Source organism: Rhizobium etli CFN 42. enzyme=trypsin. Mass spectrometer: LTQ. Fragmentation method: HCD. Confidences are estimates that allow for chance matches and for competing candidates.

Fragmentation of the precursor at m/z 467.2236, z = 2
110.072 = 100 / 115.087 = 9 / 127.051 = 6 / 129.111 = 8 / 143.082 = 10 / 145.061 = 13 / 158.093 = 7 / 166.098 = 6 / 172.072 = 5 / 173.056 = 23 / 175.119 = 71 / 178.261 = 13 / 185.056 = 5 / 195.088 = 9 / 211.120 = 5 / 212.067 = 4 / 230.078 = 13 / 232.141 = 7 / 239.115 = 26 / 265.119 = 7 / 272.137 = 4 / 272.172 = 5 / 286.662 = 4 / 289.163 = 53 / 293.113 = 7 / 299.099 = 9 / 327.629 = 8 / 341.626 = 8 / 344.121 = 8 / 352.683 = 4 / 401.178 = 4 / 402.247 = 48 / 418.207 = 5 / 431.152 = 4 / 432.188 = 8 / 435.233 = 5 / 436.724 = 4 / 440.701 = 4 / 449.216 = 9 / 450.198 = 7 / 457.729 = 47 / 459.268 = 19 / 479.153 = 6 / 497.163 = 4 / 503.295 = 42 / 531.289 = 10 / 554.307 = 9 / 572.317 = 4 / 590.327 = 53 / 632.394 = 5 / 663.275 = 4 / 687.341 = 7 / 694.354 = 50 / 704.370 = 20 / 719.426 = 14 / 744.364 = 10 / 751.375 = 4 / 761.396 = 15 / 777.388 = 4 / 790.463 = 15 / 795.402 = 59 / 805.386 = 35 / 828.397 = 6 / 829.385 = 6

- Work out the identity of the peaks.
  175.12 is y1, 232.14 is y2, 289.16 is y3, 402.25 is y4, 503.30 is y5, 590.33 is y6, 704.37 is y7, 761.40 is y8, 173.06 is b2, 230.08 is b3, 344.12 is b4, 431.15 is b5, 158.09 is y1-NH3, 272.14 is y3-NH3, 572.32 is y6-H2O, 286.66 is y6-H2O(2+), 687.34 is y7-NH3, 744.36 is y8-NH3, 212.07 is b3-H2O, 145.06 is a2, 172.07 is GN internal

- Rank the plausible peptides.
  DGGNSTLGGR (99%)

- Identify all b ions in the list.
  b2, b3, b4 and b5.

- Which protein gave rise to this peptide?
  Small-conductance mechanosensitive channel (RHE_CH01401, Q2KAD2), residues 272 to 281.

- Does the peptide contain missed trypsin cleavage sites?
  Zero missed sites.

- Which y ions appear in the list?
  y1, y2, y3, y4, y5, y6, y7 and y8.